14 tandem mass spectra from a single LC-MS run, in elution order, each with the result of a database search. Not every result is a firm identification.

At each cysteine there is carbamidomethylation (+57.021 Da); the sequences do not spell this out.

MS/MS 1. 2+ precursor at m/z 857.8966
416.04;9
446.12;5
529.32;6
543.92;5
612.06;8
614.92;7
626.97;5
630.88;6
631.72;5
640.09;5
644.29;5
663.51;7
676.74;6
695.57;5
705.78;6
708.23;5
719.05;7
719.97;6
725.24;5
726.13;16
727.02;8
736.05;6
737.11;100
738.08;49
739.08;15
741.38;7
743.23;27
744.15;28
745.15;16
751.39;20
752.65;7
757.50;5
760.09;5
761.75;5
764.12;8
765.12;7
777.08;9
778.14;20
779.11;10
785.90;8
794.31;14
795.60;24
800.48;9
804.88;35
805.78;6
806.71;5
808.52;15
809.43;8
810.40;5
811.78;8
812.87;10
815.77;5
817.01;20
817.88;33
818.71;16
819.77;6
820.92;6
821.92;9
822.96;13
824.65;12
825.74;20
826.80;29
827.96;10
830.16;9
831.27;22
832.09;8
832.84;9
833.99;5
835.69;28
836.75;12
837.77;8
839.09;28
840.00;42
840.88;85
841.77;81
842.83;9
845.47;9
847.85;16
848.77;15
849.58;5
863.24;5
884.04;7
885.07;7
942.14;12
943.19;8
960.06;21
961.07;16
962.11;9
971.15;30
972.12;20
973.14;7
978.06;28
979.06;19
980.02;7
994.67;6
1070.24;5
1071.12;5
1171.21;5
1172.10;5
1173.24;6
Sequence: VDEAETVSM(+15.99)PPPPSDK
Probability correct: 99%
Modifications: oxidation on M9
Share of listed intensity explained: 27%
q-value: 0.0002
Order not shown by the fragments: V1-E5, P13-K16
Labelled peaks: y(4) at 446.12, y(6) +PP at 640.09, y(7) +P at 737.11, y(8) +M(+15.99) at 884.04, y(9) +S at 971.15, y(10) +V at 1070.24, y(11) +T at 1171.21, b(5) at 543.92, b(7) +TV at 744.15, b(8) +S at 831.27, b(9) +M(+15.99) at 978.06, b(6)-H2O at 626.97, b(7)-H2O at 726.13, b(7)-H2O 13C at 727.02, y(7) 13C at 738.08, b(7) 13C at 745.15, b(8) 13C at 832.09, y(9) 13C at 972.12, b(9) 13C at 979.06

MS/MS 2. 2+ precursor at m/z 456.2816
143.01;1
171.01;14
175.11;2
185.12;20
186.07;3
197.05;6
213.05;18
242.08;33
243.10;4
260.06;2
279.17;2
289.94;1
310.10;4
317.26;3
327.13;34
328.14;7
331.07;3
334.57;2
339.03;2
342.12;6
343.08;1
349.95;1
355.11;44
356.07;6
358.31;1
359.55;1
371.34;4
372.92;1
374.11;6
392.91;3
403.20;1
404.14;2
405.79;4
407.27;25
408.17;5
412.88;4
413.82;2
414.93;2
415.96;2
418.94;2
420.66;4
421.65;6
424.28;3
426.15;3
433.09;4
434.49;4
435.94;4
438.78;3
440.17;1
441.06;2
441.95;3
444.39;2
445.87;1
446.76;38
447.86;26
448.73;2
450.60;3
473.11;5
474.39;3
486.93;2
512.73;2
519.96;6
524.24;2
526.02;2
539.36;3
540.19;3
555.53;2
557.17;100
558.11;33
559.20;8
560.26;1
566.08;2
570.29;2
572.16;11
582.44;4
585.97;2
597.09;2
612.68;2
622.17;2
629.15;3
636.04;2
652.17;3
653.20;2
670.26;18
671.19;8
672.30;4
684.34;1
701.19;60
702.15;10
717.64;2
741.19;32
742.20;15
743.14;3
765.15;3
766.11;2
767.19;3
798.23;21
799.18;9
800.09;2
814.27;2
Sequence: LGALPEALK
Probability correct: 99%
Modifications: none
Share of listed intensity explained: 43%
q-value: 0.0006
Order not shown by the fragments: P5-E6, L8-K9
Labelled peaks: y(2) +LK at 260.06, y(3) +A at 331.07, y(5) +PE at 557.17, y(6) +L at 670.26, y(7) +A at 741.19, y(8) +G at 798.23, b(2) +LG at 171.01, b(4) +AL at 355.11, y(5)-NH3 at 540.19, b(3) or y(2)-H2O at 242.08, b(4) 13C at 356.07, y(5) 13C at 558.11, y(6) 13C at 671.19, y(7) 13C at 742.20, y(8) 13C at 799.18

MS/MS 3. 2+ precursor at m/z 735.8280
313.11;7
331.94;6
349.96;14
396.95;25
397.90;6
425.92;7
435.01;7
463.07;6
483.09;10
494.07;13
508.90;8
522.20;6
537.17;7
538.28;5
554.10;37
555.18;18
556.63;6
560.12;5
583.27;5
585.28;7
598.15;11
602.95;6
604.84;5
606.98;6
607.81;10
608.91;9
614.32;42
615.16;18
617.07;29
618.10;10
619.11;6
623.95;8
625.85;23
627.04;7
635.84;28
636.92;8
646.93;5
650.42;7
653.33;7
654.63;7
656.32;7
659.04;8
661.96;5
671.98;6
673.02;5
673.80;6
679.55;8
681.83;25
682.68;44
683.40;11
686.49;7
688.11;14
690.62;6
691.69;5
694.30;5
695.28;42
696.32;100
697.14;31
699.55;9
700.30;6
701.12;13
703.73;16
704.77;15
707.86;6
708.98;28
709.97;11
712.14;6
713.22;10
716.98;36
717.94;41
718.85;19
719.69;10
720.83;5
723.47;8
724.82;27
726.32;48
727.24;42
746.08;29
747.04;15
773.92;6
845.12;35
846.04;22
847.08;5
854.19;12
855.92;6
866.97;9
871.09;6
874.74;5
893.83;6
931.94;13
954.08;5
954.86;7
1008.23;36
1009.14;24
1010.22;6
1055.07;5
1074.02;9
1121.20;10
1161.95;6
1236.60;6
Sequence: M(+15.99)SDLYVEGYSYK
Probability correct: 99%
Modifications: oxidation on M1
Share of listed intensity explained: 20%
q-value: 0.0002
Order not shown by the fragments: M1-D3, S10-K12
Labelled peaks: y(3) +SYK at 396.95, y(4) +Y at 560.12, y(5) +G at 617.07, y(6) +E at 746.08, y(7) +V at 845.12, y(8) +Y at 1008.23, y(9) +L at 1121.20, b(3) +M(+15.99)SD at 349.96, b(4) +L at 463.07, b(7) +YVE at 854.19, b(3)-H2O at 331.94, a(4) at 435.01, y(3) 13C at 397.90, y(5) 13C at 618.10, y(6) 13C at 747.04, y(7) 13C at 846.04, y(8) 13C at 1009.14

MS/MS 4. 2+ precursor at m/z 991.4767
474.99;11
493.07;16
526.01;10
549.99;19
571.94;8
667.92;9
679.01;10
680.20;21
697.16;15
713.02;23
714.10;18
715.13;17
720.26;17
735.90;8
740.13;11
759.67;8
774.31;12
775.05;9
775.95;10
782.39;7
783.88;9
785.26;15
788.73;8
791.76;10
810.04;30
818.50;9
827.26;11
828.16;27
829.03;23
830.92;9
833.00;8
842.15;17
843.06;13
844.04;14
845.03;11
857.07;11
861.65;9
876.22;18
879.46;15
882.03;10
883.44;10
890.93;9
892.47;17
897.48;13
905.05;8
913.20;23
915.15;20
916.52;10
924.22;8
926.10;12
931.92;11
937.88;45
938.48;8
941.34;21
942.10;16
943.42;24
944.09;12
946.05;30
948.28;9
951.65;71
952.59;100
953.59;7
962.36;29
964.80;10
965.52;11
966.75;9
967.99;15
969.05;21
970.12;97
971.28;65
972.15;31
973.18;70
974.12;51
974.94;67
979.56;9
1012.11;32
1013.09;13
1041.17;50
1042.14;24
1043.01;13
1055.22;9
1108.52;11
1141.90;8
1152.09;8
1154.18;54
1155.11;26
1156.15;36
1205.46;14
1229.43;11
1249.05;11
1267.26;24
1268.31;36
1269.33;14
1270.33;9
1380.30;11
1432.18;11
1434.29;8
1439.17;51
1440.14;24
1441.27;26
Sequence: EAGQDTIILAGAEYGSGSSR
Probability correct: 99%
Modifications: none
Share of listed intensity explained: 30%
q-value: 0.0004
Order not shown by the fragments: E1-T6, G11-A12, S16-R20
Labelled peaks: y(5) at 493.07, y(6) +G at 549.99, y(7) +Y at 713.02, y(8) +E at 842.15, y(10) +GA at 970.12, y(11) +A at 1041.17, y(12) +L at 1154.18, y(13) +I at 1267.26, y(14) +I at 1380.30, b(8) at 828.16, b(9) +L at 941.34, b(10) +A at 1012.11, y(5)-H2O at 474.99, b(7)-H2O at 697.16, b(8)-H2O at 810.04, b(9)-NH3 at 924.22, y(9) or a(9) at 913.20, y(10) 13C at 971.28, b(10) 13C at 1013.09, y(11) 13C at 1042.14, y(12) 13C at 1155.11

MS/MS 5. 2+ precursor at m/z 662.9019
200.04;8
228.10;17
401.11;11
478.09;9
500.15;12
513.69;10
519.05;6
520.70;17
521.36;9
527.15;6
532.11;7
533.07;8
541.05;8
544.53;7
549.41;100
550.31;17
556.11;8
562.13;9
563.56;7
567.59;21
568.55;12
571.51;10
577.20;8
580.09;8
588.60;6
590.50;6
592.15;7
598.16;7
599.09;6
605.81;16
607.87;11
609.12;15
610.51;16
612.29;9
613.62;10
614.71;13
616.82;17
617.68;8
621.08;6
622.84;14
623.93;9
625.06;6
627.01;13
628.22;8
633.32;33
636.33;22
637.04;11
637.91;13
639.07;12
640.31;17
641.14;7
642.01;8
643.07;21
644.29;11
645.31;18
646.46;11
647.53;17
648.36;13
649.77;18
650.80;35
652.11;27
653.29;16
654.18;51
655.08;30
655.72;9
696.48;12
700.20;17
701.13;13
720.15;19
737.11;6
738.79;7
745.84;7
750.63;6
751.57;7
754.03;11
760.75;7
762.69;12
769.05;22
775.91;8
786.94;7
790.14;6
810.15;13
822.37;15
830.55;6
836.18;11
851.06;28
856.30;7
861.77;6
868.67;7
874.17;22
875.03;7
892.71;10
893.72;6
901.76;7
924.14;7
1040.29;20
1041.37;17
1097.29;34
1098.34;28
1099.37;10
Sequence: NIGPSGVTVVIIR
Probability correct: 99%
Modifications: none
Share of listed intensity explained: 21%
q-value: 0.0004
Order not shown by the fragments: P4-S5, G6-V7, T8-V9, I11-R13
Labelled peaks: y(3) +IIR at 401.11, y(4) +V at 500.15, y(6) +TV at 700.20, y(8) +GV at 856.30, y(10) +PS at 1040.29, y(10)^2 at 520.70, y(11) +G at 1097.29, y(11)^2 at 549.41, y(12)^2 +I at 605.81, b(10) at 924.14, y(10) 13C at 1041.37, y(11) 13C at 1098.34

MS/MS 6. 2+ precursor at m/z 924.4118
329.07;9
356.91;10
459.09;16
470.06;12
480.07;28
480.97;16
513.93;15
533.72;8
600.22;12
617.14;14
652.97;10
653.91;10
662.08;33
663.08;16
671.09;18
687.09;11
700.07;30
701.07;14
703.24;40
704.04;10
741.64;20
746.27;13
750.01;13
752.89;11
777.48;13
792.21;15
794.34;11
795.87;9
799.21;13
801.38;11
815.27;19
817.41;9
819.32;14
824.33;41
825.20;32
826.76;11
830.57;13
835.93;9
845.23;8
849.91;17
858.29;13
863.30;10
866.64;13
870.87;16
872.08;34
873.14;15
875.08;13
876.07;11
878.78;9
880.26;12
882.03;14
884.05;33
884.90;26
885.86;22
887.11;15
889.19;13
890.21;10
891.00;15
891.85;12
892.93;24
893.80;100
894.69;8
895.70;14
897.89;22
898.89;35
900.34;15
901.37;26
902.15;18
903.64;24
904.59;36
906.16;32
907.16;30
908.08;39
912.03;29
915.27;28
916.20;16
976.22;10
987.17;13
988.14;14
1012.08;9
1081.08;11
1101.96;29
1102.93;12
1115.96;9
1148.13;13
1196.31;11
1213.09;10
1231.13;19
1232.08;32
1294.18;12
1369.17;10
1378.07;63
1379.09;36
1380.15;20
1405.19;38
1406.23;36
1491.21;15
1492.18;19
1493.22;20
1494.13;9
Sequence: AEGVLFEDDGDGYGFTR
Probability correct: 99%
Modifications: none
Share of listed intensity explained: 22%
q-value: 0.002
Order not shown by the fragments: A1-E2, G3-V4, E7-D8, G10-D11, G12-Y13, G14-R17
Labelled peaks: y(4) at 480.07, y(6) +GY at 700.07, y(8) +GD at 872.08, y(9) +D at 987.17, y(11) +ED at 1231.13, y(12) +F at 1378.07, y(13) +L at 1491.21, y(15)^2 +GV at 824.33, b(4) at 356.91, b(5) +L at 470.06, b(6) +F at 617.14, b(9) +EDD at 976.22, b(11) +GD at 1148.13, b(7) or y(13)^2 at 746.27, y(7) or y(15)-H2O^2 at 815.27, precursor-H2O^2 at 915.27, y(6) 13C at 701.07, y(8) 13C at 873.14, y(12) 13C at 1379.09

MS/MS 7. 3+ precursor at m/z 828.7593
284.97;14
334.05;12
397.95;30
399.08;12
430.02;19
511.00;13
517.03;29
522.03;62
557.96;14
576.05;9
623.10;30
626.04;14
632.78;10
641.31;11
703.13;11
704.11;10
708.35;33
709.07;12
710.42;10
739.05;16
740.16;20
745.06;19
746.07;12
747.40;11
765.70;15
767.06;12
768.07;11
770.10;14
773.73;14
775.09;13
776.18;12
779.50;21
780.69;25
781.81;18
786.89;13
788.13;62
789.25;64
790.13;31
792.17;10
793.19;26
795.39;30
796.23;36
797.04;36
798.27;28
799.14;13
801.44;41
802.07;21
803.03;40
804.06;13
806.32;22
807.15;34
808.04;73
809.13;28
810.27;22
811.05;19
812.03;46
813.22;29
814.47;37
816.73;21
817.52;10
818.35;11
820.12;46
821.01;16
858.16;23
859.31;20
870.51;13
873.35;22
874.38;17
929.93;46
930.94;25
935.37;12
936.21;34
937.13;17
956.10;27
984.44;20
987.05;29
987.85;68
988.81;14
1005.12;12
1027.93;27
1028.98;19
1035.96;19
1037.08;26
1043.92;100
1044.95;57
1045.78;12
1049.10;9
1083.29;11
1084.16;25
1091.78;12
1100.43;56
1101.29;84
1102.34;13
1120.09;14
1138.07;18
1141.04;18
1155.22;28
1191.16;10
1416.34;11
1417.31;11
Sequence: M(+15.99)HLIDISNKPQWFLEVSPEGK
Probability correct: 99%
Modifications: oxidation on M1
Share of listed intensity explained: 16%
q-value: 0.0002
Order not shown by the fragments: M1-H2, I6-K9, P10-L14, E15-V16, P18-E19, G20-K21
Labelled peaks: y(12)^2 at 709.07, y(16)^2 at 929.93, y(17)^2 +D at 987.85, y(18)^2 +I at 1043.92, y(19)^2 +L at 1100.43, b(2) +M(+15.99)H at 284.97, b(14)^2 at 870.51, b(16)^2 +EV at 984.44, b(17)^2 +S at 1027.93, b(19)^2 +PE at 1141.04, y(8)^2 or y(4) at 430.02

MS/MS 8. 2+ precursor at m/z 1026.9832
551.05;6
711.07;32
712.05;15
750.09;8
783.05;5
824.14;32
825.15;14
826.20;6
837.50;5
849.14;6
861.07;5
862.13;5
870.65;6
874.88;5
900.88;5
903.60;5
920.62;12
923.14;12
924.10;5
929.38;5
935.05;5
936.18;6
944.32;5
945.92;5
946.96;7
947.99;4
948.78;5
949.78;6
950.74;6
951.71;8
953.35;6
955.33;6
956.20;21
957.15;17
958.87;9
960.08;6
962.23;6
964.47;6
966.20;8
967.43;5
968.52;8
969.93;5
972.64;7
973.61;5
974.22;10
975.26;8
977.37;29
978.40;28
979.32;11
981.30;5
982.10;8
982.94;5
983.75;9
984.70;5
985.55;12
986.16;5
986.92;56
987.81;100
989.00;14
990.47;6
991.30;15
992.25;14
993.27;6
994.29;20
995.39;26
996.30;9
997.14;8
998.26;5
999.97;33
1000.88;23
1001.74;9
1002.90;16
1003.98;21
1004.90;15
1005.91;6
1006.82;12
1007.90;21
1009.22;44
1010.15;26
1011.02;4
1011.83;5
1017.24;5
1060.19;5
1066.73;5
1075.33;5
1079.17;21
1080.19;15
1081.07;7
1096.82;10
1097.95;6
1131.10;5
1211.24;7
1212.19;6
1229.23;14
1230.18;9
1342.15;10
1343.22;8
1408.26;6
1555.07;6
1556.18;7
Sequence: LAEAIDDDSEAVICATGFR
Probability correct: 90%
Modifications: only the fixed ones
Share of listed intensity explained: 16%
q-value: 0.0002
Order not shown by the fragments: L1-E10, A15-R19
Labelled peaks: y(5) at 551.05, y(6) +C at 711.07, y(7) +I at 824.14, y(8) +V at 923.14, y(9) +A at 994.29, b(12) at 1229.23, y(9)-NH3 at 977.37, b(12)-H2O at 1211.24, y(6) 13C at 712.05, y(8) 13C at 924.10, b(12)-H2O 13C at 1212.19, b(12) 13C at 1230.18

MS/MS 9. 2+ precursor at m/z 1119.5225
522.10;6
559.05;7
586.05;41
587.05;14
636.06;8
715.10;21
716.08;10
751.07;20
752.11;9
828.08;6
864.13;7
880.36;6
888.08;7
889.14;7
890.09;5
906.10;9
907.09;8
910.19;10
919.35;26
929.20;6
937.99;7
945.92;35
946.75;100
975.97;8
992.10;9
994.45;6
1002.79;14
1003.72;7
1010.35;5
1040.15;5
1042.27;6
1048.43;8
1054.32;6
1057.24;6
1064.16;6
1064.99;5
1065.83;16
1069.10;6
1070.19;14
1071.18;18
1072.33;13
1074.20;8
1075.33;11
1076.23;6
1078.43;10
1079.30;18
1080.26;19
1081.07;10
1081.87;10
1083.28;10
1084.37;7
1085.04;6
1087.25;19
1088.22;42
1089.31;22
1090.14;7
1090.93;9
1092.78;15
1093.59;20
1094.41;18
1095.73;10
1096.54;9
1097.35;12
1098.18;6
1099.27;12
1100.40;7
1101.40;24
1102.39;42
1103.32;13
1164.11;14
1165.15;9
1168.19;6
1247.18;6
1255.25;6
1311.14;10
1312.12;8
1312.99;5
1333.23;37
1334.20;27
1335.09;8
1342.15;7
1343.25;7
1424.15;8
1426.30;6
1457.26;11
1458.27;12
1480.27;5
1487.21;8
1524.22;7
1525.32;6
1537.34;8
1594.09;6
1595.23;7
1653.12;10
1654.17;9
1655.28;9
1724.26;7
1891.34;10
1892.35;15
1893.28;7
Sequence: SAENLGELLM(+15.99)GDQIDNSPYR
Probability correct: 45%
Could also be: SAENLGEILM(+15.99)GDQIDNSPYR (prob. 45%)
These differ only by I and L, which have the same mass.
Labelled peaks, taking the likeliest candidate: y(4) at 522.10, y(17)^2 at 975.97

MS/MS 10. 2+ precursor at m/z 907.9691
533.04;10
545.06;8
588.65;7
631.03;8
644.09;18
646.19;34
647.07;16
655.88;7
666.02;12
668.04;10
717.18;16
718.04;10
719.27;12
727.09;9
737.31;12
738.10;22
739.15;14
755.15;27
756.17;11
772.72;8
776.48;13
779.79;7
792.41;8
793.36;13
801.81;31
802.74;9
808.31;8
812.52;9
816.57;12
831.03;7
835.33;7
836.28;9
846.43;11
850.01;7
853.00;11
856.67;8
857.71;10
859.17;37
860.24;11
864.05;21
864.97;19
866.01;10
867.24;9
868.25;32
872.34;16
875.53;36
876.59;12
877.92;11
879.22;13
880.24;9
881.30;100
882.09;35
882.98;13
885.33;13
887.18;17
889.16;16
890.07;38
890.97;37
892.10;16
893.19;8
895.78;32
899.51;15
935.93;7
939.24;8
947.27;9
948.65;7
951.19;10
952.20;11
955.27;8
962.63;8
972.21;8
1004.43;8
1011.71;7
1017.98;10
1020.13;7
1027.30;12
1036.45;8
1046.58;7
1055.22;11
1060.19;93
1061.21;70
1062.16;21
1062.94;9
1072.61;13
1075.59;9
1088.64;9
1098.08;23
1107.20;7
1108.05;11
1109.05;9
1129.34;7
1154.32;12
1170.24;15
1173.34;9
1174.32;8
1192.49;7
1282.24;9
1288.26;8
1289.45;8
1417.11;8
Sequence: VLGQEDLPVFALQDDR
Probability correct: 99%
Modifications: none
Share of listed intensity explained: 27%
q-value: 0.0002
Order not shown by the fragments: V1-L2, G3-E5, P8-V9, Q13-R16
Labelled peaks: y(4) at 533.04, y(5) +L at 646.19, y(6) +A at 717.18, y(7) +F at 864.05, y(9) +PV at 1060.19, y(10) +L at 1173.34, y(11) +D at 1288.26, y(14)^2 +GQE at 801.81, b(7) at 755.15, b(9) +PV at 951.19, b(7)-H2O at 737.31, b(7)-NH3 at 738.10, b(8)-NH3 at 835.33, y(5) 13C at 647.07, b(7) 13C at 756.17, y(9) 13C at 1061.21, y(10) 13C at 1174.32, y(11) 13C at 1289.45

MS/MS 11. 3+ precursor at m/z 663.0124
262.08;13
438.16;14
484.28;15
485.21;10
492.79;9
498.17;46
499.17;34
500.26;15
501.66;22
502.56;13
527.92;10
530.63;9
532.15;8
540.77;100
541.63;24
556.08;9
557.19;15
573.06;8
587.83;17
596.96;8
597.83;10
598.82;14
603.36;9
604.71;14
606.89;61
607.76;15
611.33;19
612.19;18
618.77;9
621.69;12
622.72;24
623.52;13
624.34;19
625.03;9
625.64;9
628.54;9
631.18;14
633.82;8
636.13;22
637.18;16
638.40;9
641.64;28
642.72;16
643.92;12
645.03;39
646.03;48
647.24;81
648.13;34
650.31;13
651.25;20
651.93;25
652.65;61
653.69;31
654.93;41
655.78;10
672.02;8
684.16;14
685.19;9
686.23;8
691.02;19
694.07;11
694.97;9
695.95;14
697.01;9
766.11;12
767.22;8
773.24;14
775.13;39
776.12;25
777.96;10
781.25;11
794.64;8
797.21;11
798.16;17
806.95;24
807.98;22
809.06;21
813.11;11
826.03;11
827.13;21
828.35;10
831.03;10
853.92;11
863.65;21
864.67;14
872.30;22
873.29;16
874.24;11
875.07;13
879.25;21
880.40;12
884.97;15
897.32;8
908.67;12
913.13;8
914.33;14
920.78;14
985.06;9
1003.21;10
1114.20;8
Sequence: SLIEQIETAQVEDGVLDK
Probability correct: 90%
Modifications: none
Share of listed intensity explained: 16%
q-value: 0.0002
Order not shown by the fragments: S1-E4, Q5-I6, T8-V11, E12-V15, D17-K18
Labelled peaks: y(2) +DK at 262.08, y(7) at 775.13, y(11)^2 at 587.83, y(12)^2 +E at 652.65, y(14)^2 +QI at 773.24, b(11)^2 at 606.89, b(15)^2 at 806.95, b(16)^2 +L at 863.65, b(8)-NH3 at 897.32, y(7) 13C at 776.12

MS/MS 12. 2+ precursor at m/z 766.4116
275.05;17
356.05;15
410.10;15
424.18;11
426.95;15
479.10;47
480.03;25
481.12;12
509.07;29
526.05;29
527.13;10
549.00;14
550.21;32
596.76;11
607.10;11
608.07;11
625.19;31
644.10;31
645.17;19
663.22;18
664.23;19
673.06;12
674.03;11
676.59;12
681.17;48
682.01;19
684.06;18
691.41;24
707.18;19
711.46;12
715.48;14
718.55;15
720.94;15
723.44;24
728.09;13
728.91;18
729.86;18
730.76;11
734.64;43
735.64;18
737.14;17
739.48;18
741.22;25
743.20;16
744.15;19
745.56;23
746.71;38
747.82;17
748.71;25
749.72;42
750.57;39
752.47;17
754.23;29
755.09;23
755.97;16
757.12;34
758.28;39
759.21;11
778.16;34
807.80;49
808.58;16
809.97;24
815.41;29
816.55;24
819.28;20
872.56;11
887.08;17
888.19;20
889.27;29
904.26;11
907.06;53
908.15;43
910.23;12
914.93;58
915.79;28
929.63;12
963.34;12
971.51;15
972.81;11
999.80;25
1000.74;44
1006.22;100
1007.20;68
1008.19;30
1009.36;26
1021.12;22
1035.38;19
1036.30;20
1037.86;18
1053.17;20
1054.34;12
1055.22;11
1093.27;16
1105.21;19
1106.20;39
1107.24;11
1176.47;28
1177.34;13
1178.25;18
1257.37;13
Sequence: GIGQAVVEDLAGFGAK
Probability correct: 99%
Modifications: none
Share of listed intensity explained: 33%
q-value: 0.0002
Order not shown by the fragments: G1-I2, G3-Q4, G12-F13, G14-K16
Labelled peaks: y(3) +GAK at 275.05, y(5) +GF at 479.10, y(6) +A at 550.21, y(7) +L at 663.22, y(8) +D at 778.16, y(9) +E at 907.06, y(10) +V at 1006.22, y(11) +V at 1105.21, y(12) +A at 1176.47, y(14)^2 +GQ at 681.17, b(4) at 356.05, b(5) +A at 426.95, b(6) +V at 526.05, b(7) +V at 625.19, b(8) +E at 754.23, b(13) at 1257.37, b(5)-NH3 at 410.10, b(6)-NH3 at 509.07, b(7)-H2O at 607.10, b(7)-NH3 at 608.07, b(11)-H2O at 1035.38, b(11)-NH3 at 1036.30, b(12)-NH3 at 1093.27, precursor-H2O^2 at 757.12, b(6) 13C at 527.13, y(10) 13C at 1007.20, y(12) 13C at 1177.34

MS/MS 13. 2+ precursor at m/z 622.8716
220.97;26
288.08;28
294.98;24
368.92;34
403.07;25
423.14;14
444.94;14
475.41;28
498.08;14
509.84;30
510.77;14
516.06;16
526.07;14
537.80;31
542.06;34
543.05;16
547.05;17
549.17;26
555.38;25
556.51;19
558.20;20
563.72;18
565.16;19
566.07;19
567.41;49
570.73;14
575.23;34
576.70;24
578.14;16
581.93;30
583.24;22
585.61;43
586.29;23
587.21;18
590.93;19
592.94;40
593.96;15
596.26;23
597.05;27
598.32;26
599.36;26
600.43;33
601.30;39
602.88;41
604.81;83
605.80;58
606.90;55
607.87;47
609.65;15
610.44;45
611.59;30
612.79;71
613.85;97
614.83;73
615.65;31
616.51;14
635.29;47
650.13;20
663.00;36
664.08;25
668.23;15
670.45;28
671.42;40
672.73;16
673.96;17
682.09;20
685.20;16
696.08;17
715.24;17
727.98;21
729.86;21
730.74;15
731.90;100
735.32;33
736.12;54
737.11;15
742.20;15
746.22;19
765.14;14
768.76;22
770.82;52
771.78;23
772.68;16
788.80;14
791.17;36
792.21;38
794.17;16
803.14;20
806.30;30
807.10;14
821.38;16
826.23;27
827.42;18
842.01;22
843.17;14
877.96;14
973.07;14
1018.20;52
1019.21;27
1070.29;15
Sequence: LINLQFLDLR
Probability correct: 45%
Could also be: LINLQFLDIR (prob. 45%)
These differ only by I and L, which have the same mass.
Labelled peaks, taking the likeliest candidate: y(2) +LR at 288.08, y(3) +D at 403.07, y(4) +L at 516.06, y(5) +F at 663.00, y(6) +Q at 791.17, y(8) +NL at 1018.20, b(5) at 581.93, b(9) at 1070.29, precursor-H2O^2 at 613.85, y(8) 13C at 1019.21

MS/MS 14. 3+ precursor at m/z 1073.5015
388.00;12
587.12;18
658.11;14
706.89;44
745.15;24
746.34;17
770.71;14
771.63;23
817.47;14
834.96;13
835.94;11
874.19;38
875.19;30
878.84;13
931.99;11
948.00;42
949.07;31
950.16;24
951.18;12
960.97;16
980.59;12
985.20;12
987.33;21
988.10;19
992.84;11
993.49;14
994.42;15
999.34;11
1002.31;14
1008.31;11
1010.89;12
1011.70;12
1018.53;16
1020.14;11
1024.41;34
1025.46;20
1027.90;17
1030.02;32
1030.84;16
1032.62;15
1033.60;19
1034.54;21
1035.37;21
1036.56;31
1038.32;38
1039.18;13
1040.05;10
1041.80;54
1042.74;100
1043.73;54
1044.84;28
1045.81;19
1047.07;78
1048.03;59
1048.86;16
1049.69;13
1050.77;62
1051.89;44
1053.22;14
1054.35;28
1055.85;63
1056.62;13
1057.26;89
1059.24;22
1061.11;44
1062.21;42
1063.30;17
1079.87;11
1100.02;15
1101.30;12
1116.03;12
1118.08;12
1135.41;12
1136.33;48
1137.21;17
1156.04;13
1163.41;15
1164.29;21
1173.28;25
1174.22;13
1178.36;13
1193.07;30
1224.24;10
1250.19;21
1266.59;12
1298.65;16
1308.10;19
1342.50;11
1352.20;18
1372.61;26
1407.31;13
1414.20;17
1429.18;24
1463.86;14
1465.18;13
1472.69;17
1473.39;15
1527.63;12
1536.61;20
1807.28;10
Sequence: (+42.01)-ATM(+15.99)NPFDLLGDNDNDDPSQLIESAAQLQK
Probability correct: 99%
Modifications: acetylation on the N-terminus and oxidation on M3
Share of listed intensity explained: 25%
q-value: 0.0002
Order not shown by the fragments: A1-M3, N4-F6, N12-D13, N14-D16, P17-L20
Labelled peaks: y(3) +LQK at 388.00, y(5) +AQ at 587.12, y(6) +A at 658.11, y(7) +S at 745.15, y(8) +E at 874.19, y(9) +I at 987.33, y(13)^2 at 706.89, y(16)^2 +NDD at 878.84, y(18)^2 +ND at 993.49, y(19)^2 +D at 1050.77, y(21)^2 +LG at 1136.33, y(23)^2 +DL at 1250.19, y(26)^2 +NPF at 1429.18, b(7) at 834.96, b(8) +L at 948.00, b(9) +L at 1061.11, b(10) +G at 1118.08, b(25)^2 at 1352.20, b(27)^2 +QL at 1472.69, b(28)^2 +Q at 1536.61, b(10)-NH3 at 1101.30, y(14) or b(28)-H2O^2 at 1527.63, b(8) 13C at 949.07

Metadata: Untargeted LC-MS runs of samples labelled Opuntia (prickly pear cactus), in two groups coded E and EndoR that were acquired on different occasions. Cleaved with trypsin. Spectra were acquired by CID fragmentation. Fragment masses are of low resolution, good to about 0.5 m/z.